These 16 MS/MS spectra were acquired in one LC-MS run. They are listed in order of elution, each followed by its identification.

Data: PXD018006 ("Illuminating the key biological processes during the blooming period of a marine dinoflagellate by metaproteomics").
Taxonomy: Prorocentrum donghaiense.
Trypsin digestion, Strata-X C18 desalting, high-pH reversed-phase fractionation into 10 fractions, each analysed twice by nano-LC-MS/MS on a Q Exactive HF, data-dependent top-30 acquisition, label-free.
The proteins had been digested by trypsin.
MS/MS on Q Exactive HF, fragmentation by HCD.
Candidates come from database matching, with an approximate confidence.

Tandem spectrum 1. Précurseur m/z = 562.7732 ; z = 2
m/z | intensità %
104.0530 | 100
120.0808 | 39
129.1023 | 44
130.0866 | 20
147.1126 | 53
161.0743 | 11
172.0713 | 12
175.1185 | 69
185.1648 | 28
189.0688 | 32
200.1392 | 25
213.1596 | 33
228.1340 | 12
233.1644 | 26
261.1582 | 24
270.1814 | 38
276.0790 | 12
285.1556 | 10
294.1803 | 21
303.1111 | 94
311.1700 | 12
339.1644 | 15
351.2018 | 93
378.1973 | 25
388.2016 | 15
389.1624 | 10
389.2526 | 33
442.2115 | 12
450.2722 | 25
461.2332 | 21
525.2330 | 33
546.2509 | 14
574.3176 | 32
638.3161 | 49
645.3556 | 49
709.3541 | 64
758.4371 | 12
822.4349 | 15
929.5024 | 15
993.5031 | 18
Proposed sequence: MGNLAIM(+15.99)GSSK, 99%
PTMs: oxidation on M7; Elemental formula: C45H81N13O16S2; Calculated monoisotopic mass: 1123.5366 Da; Backbone bonds with an ion: 8 of 10; Measured neutral mass: 1123.532 Da; Order taken from the database: G8-S10
Peak assignments: 104.0530 (immonium M); 129.1023 (y1-H2O); 130.0866 (y1-NH3); 147.1126 (y1); 161.0743 (a2); 172.0713 (internal GN); 189.0688 (b2); 200.1392 (internal NL-CO); 228.1340 (internal NL); 285.1556 (internal GNL); 303.1111 (b3); 378.1973 (y4); 461.2332 (y5-CH4SO); 525.2330 (y5); 574.3176 (y6-CH4SO); 638.3161 (y6); 645.3556 (y7-CH4SO); 709.3541 (y7); 758.4371 (y8-CH4SO); 822.4349 (y8); 929.5024 (y10-CH4SO); 993.5031 (y10)

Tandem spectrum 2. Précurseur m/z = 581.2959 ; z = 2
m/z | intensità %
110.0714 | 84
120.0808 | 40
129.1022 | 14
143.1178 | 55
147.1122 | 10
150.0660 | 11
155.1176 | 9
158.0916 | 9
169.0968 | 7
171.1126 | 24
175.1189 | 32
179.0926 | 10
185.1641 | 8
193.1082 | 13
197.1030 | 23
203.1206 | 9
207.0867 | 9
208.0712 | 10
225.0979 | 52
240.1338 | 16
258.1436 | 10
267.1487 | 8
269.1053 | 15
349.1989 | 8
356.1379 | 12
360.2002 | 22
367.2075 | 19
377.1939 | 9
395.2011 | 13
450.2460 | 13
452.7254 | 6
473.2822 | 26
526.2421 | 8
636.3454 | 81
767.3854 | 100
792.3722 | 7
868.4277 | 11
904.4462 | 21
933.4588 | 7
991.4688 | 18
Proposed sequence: GLSHMYLGQR, 99%
PTMs: none; Elemental formula: C50H80N16O14S; Calculated monoisotopic mass: 1160.5761 Da; Backbone bonds with an ion: 7 of 9; Measured neutral mass: 1160.577 Da; Order taken from the database: G1-L2, G8-Q9
Peak assignments: 110.0714 (immonium H); 143.1178 (a2); 158.0916 (y1-NH3); 171.1126 (b2); 175.1189 (y1); 197.1030 (internal SH-CO); 207.0867 (internal SH-H2O); 225.0979 (internal SH); 240.1338 (b3-H2O); 258.1436 (b3); 269.1053 (internal HM); 356.1379 (internal SHM); 360.2002 (y3); 367.2075 (a4); 377.1939 (b4-H2O); 395.2011 (b4); 452.7254 (y7++); 473.2822 (y4); 526.2421 (b5); 636.3454 (y5); 767.3854 (y6); 904.4462 (y7); 991.4688 (y8)

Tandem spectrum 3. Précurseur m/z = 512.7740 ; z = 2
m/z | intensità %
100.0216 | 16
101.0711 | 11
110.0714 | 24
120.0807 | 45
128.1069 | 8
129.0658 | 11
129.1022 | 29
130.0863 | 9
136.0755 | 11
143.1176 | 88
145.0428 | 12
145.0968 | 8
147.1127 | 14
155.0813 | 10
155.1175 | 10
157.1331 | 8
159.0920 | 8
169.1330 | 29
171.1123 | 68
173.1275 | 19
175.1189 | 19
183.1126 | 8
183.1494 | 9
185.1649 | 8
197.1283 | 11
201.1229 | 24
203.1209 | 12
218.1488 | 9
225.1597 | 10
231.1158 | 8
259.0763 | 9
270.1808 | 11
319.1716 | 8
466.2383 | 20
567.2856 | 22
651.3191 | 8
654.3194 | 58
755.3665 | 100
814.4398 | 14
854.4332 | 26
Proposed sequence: GLVTSTFSGR, 99%
PTMs: none; Elemental formula: C44H73N13O15; Calculated monoisotopic mass: 1023.5349 Da; Backbone bonds with an ion: 7 of 9; Measured neutral mass: 1023.533 Da; Order taken from the database: G1-L2, S8-G9
Peak assignments: 120.0807 (immonium F); 143.1176 (a2); 171.1123 (b2); 173.1275 (internal VT-CO); 175.1189 (y1); 183.1126 (internal VT-H2O); 201.1229 (internal VT); 270.1808 (b3); 319.1716 (y3); 466.2383 (y4); 567.2856 (y5); 654.3194 (y6); 755.3665 (y7); 854.4332 (y8)

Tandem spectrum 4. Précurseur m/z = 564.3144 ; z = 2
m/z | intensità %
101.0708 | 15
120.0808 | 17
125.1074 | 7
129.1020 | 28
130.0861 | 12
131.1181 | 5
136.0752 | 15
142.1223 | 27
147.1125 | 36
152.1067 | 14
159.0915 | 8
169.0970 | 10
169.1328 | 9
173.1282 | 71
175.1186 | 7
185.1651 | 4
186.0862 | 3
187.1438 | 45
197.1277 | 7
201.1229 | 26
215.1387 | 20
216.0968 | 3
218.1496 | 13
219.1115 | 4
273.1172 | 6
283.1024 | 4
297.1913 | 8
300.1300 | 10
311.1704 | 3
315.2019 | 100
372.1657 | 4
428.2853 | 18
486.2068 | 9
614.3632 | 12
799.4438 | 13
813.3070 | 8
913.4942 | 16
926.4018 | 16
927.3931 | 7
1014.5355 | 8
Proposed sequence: LTNGQWLPAK, 99%
PTMs: none; Elemental formula: C52H82N14O14; Calculated monoisotopic mass: 1126.6135 Da; Backbone bonds with an ion: 8 of 9; Measured neutral mass: 1126.614 Da; Order taken from the database: G4-Q5
Peak assignments: 101.0708 (immonium Q); 129.1020 (y1-H2O); 130.0861 (y1-NH3); 147.1125 (y1); 159.0915 (immonium W); 169.0970 (internal PA); 186.0862 (internal GQ); 187.1438 (a2); 197.1277 (b2-H2O); 201.1229 (y2-NH3); 215.1387 (b2); 216.0968 (internal TN); 218.1496 (y2); 273.1172 (internal TNG); 297.1913 (y3-H2O); 300.1300 (internal NGQ); 311.1704 (b3-H2O); 315.2019 (y3); 372.1657 (internal GQW); 428.2853 (y4); 486.2068 (internal NGQW); 614.3632 (y5); 799.4438 (y7); 913.4942 (y8); 1014.5355 (y9)

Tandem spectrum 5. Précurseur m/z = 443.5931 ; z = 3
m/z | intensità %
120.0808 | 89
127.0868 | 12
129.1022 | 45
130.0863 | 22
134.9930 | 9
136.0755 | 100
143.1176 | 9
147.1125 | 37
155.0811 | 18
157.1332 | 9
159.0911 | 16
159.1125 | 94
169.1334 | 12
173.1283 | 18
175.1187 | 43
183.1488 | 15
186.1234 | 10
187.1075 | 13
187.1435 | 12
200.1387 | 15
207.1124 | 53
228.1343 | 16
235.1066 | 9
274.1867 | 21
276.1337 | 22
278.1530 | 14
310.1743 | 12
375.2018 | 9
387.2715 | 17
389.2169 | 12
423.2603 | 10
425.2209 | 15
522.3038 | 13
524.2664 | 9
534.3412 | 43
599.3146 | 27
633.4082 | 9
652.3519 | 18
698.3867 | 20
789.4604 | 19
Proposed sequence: KGNIEGPVFLVR, 99%
PTMs: none; Elemental formula: C61H101N17O16; Calculated monoisotopic mass: 1327.7612 Da; Backbone bonds with an ion: 7 of 11; Measured neutral mass: 1327.757 Da; Order taken from the database: K1-G2, N3-G6
Peak assignments: 120.0808 (immonium F); 175.1187 (y1); 186.1234 (b2); 274.1867 (y2); 387.2715 (y3); 389.2169 (b8-H2O++); 534.3412 (y4); 599.3146 (b6); 633.4082 (y5)

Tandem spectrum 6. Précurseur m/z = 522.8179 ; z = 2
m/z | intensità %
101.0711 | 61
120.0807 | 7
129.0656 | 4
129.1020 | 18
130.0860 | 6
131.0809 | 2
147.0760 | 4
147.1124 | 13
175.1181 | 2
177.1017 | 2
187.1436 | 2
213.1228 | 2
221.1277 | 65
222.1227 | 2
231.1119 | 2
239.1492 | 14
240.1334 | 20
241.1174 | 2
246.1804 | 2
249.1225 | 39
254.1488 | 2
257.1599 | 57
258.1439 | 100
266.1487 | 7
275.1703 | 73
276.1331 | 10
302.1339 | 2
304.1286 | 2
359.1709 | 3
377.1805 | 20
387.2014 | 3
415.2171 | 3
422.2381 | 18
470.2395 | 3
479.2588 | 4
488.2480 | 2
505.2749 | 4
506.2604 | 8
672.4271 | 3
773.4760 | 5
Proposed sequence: GTITAELIVK, 90%
PTMs: none; Elemental formula: C47H85N11O15; Calculated monoisotopic mass: 1043.6227 Da; Backbone bonds with an ion: 4 of 9; Measured neutral mass: 1043.621 Da; Order taken from the database: G1-I3, A5-I8
Peak assignments: 129.1020 (y1-H2O); 130.0860 (y1-NH3); 131.0809 (a2); 147.1124 (y1); 246.1804 (y2); 254.1488 (b3-H2O); 672.4271 (y6); 773.4760 (y7)

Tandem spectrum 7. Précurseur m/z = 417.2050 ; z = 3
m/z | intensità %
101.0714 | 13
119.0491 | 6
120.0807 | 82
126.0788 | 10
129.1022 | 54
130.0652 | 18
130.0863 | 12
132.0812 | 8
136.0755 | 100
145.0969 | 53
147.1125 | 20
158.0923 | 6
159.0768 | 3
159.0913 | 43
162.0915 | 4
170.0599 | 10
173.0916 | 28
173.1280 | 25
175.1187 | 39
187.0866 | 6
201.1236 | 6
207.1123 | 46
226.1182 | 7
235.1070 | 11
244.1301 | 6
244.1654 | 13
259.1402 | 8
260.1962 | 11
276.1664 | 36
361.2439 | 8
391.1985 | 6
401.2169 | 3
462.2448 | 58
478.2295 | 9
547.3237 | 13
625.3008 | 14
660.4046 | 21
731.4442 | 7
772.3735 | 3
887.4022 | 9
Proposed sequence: SFKDFYWTR, 99%
PTMs: none; Elemental formula: C61H80N14O15; Calculated monoisotopic mass: 1248.5928 Da; Backbone bonds with an ion: 7 of 8; Measured neutral mass: 1248.593 Da; Order taken from the database: S1-F2
Peak assignments: 120.0807 (immonium F); 136.0755 (immonium Y); 158.0923 (y1-NH3); 159.0913 (immonium W); 175.1187 (y1); 207.1123 (a2); 235.1070 (b2); 244.1301 (internal KD); 259.1402 (y2-NH3); 276.1664 (y2); 391.1985 (internal FKD); 462.2448 (y3); 478.2295 (b4); 625.3008 (b5); 772.3735 (y5); 887.4022 (y6)

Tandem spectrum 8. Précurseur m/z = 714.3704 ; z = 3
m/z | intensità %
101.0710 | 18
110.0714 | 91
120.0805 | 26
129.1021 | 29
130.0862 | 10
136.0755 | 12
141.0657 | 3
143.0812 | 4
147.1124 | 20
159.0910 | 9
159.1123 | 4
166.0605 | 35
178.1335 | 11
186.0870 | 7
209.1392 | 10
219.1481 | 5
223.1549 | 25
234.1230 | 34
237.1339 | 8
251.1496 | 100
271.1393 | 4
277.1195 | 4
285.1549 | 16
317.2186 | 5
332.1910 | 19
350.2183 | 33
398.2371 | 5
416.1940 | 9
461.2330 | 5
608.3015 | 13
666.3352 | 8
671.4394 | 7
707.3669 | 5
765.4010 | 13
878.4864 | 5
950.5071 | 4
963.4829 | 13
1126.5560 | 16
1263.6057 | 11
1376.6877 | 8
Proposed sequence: LHVMANVLHYGQAVFEGQK, 99%
PTMs: none; Elemental formula: C97H149N27O26S; Calculated monoisotopic mass: 2140.0888 Da; Backbone bonds with an ion: 12 of 18; Measured neutral mass: 2140.089 Da; Order taken from the database: L1-H2, M4-N6, G11-A13, G17-Q18
Peak assignments: 101.0710 (immonium Q); 110.0714 (immonium H); 120.0805 (immonium F); 129.1021 (y1-H2O); 130.0862 (y1-NH3); 136.0755 (immonium Y); 147.1124 (y1); 186.0870 (internal AN); 209.1392 (internal HV-CO); 223.1549 (a2); 237.1339 (internal HV); 251.1496 (b2); 285.1549 (internal ANV); 332.1910 (y3); 350.2183 (b3); 398.2371 (internal ANVL); 416.1940 (internal VMAN); 461.2330 (y4); 608.3015 (y5); 666.3352 (b6); 707.3669 (y6); 765.4010 (b7); 878.4864 (b8); 963.4829 (y9); 1126.5560 (y10); 1263.6057 (y11); 1376.6877 (y12)

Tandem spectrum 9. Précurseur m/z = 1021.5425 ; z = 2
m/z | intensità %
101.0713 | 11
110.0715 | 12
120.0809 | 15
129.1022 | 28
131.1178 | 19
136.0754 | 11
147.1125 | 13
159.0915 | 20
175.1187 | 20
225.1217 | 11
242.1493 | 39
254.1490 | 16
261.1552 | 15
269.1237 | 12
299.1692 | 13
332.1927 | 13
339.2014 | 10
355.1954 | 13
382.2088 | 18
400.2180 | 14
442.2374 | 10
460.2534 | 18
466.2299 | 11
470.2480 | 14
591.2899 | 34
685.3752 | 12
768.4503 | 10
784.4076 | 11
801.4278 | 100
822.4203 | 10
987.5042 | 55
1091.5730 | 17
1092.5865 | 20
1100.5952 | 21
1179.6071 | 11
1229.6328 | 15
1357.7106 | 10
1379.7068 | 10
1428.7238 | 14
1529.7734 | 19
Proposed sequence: LQGTLTAQEIWPIMQANK, 99%
PTMs: none; Elemental formula: C91H148N24O27S; Calculated monoisotopic mass: 2041.0666 Da; Backbone bonds with an ion: 14 of 17; Measured neutral mass: 2041.070 Da; Order taken from the database: L1-Q2, A7-Q8, P12-I13
Peak assignments: 101.0713 (immonium Q); 129.1022 (y1-H2O); 147.1125 (y1); 159.0915 (immonium W); 225.1217 (b2-NH3); 242.1493 (b2); 261.1552 (y2); 299.1692 (b3); 332.1927 (y3); 382.2088 (b4-H2O); 400.2180 (b4); 442.2374 (y4-H2O); 460.2534 (y4); 591.2899 (y5); 784.4076 (y7-NH3); 801.4278 (y7); 987.5042 (y8); 1100.5952 (y9); 1229.6328 (y10); 1428.7238 (y12); 1529.7734 (y13)

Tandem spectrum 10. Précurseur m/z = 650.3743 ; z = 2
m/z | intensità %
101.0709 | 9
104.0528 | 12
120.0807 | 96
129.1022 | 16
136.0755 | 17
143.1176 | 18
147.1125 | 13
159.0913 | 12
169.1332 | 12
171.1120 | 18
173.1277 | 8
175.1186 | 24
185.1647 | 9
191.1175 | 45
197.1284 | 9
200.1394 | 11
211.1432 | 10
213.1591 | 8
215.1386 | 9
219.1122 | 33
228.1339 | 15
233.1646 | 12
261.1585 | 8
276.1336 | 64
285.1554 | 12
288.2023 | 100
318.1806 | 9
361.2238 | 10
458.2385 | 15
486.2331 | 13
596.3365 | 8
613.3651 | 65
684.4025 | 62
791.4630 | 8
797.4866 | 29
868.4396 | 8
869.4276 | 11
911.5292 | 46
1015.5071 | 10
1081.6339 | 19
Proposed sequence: AFGLNLAPLDLR, 99%
PTMs: none; Elemental formula: C60H98N16O16; Calculated monoisotopic mass: 1298.7347 Da; Backbone bonds with an ion: 8 of 11; Measured neutral mass: 1298.734 Da; Order taken from the database: A1-F2, P8-D10
Peak assignments: 120.0807 (immonium F); 143.1176 (internal GL-CO); 171.1120 (internal GL); 175.1186 (y1); 191.1175 (a2); 200.1394 (internal LN-CO); 211.1432 (internal PL); 219.1122 (b2); 228.1339 (internal LN); 276.1336 (b3); 285.1554 (internal GLN); 288.2023 (y2); 318.1806 (internal FGL); 486.2331 (b5-NH3); 596.3365 (y5-NH3); 613.3651 (y5); 684.4025 (y6); 797.4866 (y7); 911.5292 (y8); 1081.6339 (y10)

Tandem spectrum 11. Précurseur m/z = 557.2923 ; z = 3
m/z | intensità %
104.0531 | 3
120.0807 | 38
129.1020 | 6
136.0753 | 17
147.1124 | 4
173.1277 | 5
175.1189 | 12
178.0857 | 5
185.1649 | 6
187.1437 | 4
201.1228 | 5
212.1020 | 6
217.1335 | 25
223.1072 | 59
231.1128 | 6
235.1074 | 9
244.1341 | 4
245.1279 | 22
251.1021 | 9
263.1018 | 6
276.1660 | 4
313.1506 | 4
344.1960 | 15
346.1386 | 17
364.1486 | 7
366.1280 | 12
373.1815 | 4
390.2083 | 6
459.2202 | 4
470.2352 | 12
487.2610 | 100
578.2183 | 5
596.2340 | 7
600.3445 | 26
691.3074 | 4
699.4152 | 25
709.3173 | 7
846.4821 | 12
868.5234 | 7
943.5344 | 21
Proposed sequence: SYDFTLPFVIPNTR, 99%
PTMs: none; Elemental formula: C79H116N18O22; Calculated monoisotopic mass: 1668.8512 Da; Backbone bonds with an ion: 10 of 13; Measured neutral mass: 1668.855 Da; Order taken from the database: S1-Y2, F4-L6
Peak assignments: 120.0807 (immonium F); 136.0753 (immonium Y); 175.1189 (y1); 212.1020 (internal PN); 217.1335 (internal PF-CO); 223.1072 (a2); 235.1074 (internal DF-CO); 244.1341 (y4++); 245.1279 (internal PF); 251.1021 (b2); 263.1018 (internal DF); 276.1660 (y2); 313.1506 (internal PNT); 344.1960 (internal PFV); 346.1386 (internal DFT-H2O); 364.1486 (internal DFT); 366.1280 (b3); 373.1815 (y3-NH3); 390.2083 (y3); 470.2352 (y4-NH3); 487.2610 (y4); 596.2340 (b5-H2O); 600.3445 (y5); 699.4152 (y6); 709.3173 (b6-H2O); 846.4821 (y7); 943.5344 (y8)

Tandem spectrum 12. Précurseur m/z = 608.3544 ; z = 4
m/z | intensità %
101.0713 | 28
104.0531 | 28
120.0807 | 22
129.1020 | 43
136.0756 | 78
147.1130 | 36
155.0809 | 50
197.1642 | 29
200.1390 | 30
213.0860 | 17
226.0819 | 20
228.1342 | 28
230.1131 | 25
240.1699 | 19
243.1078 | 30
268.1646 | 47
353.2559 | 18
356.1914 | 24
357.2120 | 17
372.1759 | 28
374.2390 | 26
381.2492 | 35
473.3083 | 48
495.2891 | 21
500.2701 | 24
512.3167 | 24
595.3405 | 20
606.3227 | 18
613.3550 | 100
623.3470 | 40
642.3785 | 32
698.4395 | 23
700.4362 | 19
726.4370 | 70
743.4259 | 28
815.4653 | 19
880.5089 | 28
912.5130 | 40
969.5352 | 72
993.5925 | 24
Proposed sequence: KLEELLPGIINQLGPDNLVNLK, 99%
PTMs: none; Elemental formula: C110H188N28O33; Calculated monoisotopic mass: 2429.3894 Da; Backbone bonds with an ion: 12 of 21; Measured neutral mass: 2429.388 Da; Order taken from the database: K1-E4, P7-G8, I10-L13, N17-L18, N20-L21
Peak assignments: 101.0713 (immonium Q); 129.1020 (y1-H2O); 147.1130 (y1); 155.0809 (internal PG); 200.1390 (internal IN-CO); 213.0860 (internal PD); 228.1342 (internal IN); 243.1078 (internal NQ); 268.1646 (internal LPG); 356.1914 (internal INQ); 357.2120 (y3-NH3); 372.1759 (internal LEE); 374.2390 (y3); 381.2492 (internal LLPG); 473.3083 (y4); 495.2891 (internal PGIIN); 500.2701 (b4); 595.3405 (b5-H2O); 613.3550 (b5); 623.3470 (internal PGIINQ); 698.4395 (a6); 700.4362 (y6); 726.4370 (b6); 815.4653 (y7); 880.5089 (b8); 912.5130 (y8); 969.5352 (y9); 993.5925 (b9)

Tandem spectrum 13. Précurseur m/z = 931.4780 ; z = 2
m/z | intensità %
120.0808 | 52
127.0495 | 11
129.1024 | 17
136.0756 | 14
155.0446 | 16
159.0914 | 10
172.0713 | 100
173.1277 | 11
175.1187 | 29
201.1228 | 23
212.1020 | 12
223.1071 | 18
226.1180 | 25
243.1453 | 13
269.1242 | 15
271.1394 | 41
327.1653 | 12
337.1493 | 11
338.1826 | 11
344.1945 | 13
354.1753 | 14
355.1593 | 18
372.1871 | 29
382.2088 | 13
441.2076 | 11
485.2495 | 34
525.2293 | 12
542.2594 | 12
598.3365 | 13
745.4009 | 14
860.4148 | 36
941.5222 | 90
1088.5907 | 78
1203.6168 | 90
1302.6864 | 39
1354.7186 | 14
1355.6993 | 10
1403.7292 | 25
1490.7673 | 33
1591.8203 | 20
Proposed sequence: GNVTSTVDFPVFIFYR, 99%
PTMs: none; Elemental formula: C89H128N20O24; Calculated monoisotopic mass: 1860.9410 Da; Backbone bonds with an ion: 13 of 15; Measured neutral mass: 1860.941 Da; Order taken from the database: G1-N2, P10-V11
Peak assignments: 120.0808 (immonium F); 136.0756 (immonium Y); 155.0446 (b2-NH3); 172.0713 (b2); 173.1277 (internal VT-CO); 175.1187 (y1); 201.1228 (internal VT); 243.1453 (a3); 271.1394 (b3); 338.1826 (y2); 344.1945 (a4); 354.1753 (b4-H2O); 355.1593 (b4-NH3); 372.1871 (b4); 441.2076 (b5-H2O); 485.2495 (y3); 542.2594 (b6-H2O); 598.3365 (y4); 745.4009 (y5); 941.5222 (y7); 1088.5907 (y8); 1203.6168 (y9); 1302.6864 (y10); 1403.7292 (y11); 1490.7673 (y12); 1591.8203 (y13)

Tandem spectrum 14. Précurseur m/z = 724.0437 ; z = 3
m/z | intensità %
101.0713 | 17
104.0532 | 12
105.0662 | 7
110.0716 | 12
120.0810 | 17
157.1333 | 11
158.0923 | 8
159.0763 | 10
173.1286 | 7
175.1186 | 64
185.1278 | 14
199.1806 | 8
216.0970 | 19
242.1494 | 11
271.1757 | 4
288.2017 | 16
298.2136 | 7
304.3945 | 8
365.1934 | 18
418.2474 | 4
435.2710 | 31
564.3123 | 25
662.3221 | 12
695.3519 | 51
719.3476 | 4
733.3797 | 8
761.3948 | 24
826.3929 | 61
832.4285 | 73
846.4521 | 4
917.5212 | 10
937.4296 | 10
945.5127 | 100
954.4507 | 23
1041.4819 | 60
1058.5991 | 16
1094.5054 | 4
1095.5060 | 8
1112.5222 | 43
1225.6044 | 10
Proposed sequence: LNHPEAVALIASQMMEFIR, 99%
PTMs: none; Elemental formula: C96H156N26O27S2; Calculated monoisotopic mass: 2169.1075 Da; Backbone bonds with an ion: 14 of 18; Measured neutral mass: 2169.109 Da; Order taken from the database: L1-H3, P4-A6
Peak assignments: 101.0713 (immonium Q); 104.0532 (immonium M); 110.0716 (immonium H); 120.0810 (immonium F); 157.1333 (internal AL-CO); 158.0923 (y1-NH3); 159.0763 (internal AS); 175.1186 (y1); 185.1278 (internal AL); 216.0970 (internal SQ); 242.1494 (internal AVA); 271.1757 (y2-NH3); 288.2017 (y2); 298.2136 (internal ALI); 365.1934 (b3); 418.2474 (y3-NH3); 435.2710 (y3); 564.3123 (y4); 662.3221 (b6); 695.3519 (y5); 761.3948 (b7); 826.3929 (y6); 832.4285 (b8); 917.5212 (a9); 937.4296 (y7-NH3); 945.5127 (b9); 954.4507 (y7); 1041.4819 (y8); 1058.5991 (b10); 1094.5054 (y9-H2O); 1112.5222 (y9); 1225.6044 (y10)

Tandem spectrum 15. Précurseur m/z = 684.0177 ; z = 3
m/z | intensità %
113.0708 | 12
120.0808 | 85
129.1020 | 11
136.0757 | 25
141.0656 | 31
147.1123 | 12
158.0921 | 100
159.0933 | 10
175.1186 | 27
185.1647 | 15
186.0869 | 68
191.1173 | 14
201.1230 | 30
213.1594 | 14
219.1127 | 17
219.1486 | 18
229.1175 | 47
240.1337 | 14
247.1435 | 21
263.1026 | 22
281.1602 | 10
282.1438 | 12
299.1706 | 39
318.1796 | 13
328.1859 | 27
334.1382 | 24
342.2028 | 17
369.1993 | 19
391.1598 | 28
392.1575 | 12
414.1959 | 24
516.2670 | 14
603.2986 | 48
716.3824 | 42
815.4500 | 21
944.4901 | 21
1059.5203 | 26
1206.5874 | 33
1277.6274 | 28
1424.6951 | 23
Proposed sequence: NALDIVFAFDEVISFGHR, 99%
PTMs: none; Elemental formula: C95H140N24O27; Calculated monoisotopic mass: 2049.0320 Da; Backbone bonds with an ion: 14 of 17; Measured neutral mass: 2049.031 Da; Order taken from the database: N1-A2, I5-V6, G16-H17
Peak assignments: 120.0808 (immonium F); 158.0921 (a2); 159.0933 (a2 isotope); 175.1186 (y1); 185.1647 (internal IV-CO); 186.0869 (b2); 191.1173 (internal FA-CO); 201.1230 (internal IS); 213.1594 (internal IV); 219.1127 (internal FA); 219.1486 (internal VF-CO); 229.1175 (internal LD); 247.1435 (internal VF); 263.1026 (internal FD); 281.1602 (b3-H2O); 282.1438 (b3-NH3); 299.1706 (b3); 318.1796 (internal VFA); 328.1859 (internal DIV); 334.1382 (internal AFD); 342.2028 (internal LDI); 369.1993 (y3); 414.1959 (b4); 516.2670 (y4); 603.2986 (y5); 716.3824 (y6); 815.4500 (y7); 944.4901 (y8); 1059.5203 (y9); 1206.5874 (y10); 1277.6274 (y11); 1424.6951 (y12)

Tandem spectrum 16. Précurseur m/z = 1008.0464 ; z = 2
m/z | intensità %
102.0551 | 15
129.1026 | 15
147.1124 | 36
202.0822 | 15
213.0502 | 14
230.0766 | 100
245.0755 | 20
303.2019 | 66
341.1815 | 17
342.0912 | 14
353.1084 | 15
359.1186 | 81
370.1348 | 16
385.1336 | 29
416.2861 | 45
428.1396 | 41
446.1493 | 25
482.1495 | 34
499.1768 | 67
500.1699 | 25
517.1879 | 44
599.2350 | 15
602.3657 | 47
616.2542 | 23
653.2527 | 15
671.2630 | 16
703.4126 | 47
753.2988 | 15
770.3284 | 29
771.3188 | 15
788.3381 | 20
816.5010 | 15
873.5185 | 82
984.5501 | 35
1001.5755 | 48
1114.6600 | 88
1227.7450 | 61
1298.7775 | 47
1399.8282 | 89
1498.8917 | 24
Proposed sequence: NDESAVTAIIQGLTWLGVK, 99%
PTMs: none; Elemental formula: C90H147N23O29; Calculated monoisotopic mass: 2014.0735 Da; Backbone bonds with an ion: 16 of 18; Measured neutral mass: 2014.078 Da; Order taken from the database: N1-D2, G17-V18
Peak assignments: 102.0551 (immonium E); 129.1026 (y1-H2O); 147.1124 (y1); 202.0822 (a2); 213.0502 (b2-NH3); 230.0766 (b2); 245.0755 (internal DE); 303.2019 (y3); 342.0912 (b3-NH3); 359.1186 (b3); 416.2861 (y4); 428.1396 (b4-H2O); 446.1493 (b4); 499.1768 (b5-H2O); 517.1879 (b5); 599.2350 (b6-NH3); 602.3657 (y5); 616.2542 (b6); 703.4126 (y6); 770.3284 (b8-H2O); 771.3188 (b8-NH3); 788.3381 (b8); 816.5010 (y7); 873.5185 (y8); 984.5501 (y9-NH3); 1001.5755 (y9); 1114.6600 (y10); 1227.7450 (y11); 1298.7775 (y12); 1399.8282 (y13); 1498.8917 (y14)